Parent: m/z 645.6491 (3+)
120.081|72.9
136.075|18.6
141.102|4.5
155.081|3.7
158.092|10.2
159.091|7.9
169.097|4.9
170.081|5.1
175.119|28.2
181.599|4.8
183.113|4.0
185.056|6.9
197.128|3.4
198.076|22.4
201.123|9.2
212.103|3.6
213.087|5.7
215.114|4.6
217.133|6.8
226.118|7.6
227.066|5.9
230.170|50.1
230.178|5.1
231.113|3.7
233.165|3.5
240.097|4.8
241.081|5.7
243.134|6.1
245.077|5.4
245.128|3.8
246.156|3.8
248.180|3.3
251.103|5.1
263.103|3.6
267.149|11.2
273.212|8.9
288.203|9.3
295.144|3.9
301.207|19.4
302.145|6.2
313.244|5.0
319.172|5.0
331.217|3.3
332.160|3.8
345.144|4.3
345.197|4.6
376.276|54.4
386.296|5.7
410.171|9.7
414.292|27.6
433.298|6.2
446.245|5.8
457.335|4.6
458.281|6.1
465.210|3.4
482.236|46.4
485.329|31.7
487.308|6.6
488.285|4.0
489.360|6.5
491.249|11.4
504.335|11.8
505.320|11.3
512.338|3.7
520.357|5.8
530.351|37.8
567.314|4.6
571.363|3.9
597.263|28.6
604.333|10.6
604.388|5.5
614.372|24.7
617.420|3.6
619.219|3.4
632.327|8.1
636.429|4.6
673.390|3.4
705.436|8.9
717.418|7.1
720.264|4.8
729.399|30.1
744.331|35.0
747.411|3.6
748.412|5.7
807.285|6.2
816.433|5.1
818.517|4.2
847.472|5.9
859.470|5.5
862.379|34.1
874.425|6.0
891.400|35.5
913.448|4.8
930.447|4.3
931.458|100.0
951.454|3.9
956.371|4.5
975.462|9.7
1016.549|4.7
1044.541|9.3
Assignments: y1 +R = 175.12 | y3 +SG = 319.17 | y4 +Y = 482.24 | y5 +D = 597.26 | y6 +F = 744.33 | y7 +F = 891.40 | b1 +(tmt)-A = 301.21 | b2 +L = 414.29 | b3 +A = 485.33 | b4 +E = 614.37 | b5 +D = 729.40 | b6 +S = 816.43 | b7 +D = 931.46 | b8 +I = 1044.54 | y1-NH3 = 158.09 | y2-NH3 = 215.11 | y3-NH3 = 302.15 | y4-NH3 = 465.21 | b7-H2O = 913.45 | a1 = 273.21 | a2 = 386.30 | a3 = 457.34 | a8 = 1016.55 | internal ED-H2O = 227.07 | internal ED = 245.08 | internal YS = 251.10 | internal FD = 263.10 | internal FF-CO = 267.15 | internal FF = 295.14 | internal FFD = 410.17 | F immonium = 120.08 | Y immonium = 136.08 | whole tag = 230.17
Sequences that fit:
1. (tmt)-ALAEDSDIFFDYSGR [confident, 99%]
PTMs: a TMT 6/10/11-plex tag on the N-terminus
Molecular formula: C84[13C]4H128N19[15N]O29
Precursor mass error: -0.3 ppm
Intensity explained: 57%
Bonds covered: 13 of 14
Residues whose order the peaks leave open: S13-G14

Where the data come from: Taxonomy: Rattus norvegicus. Sample conditions: material: whole brain. Digested with trypsin. Recorded with HCD fragmentation (instrument: Orbitrap Fusion).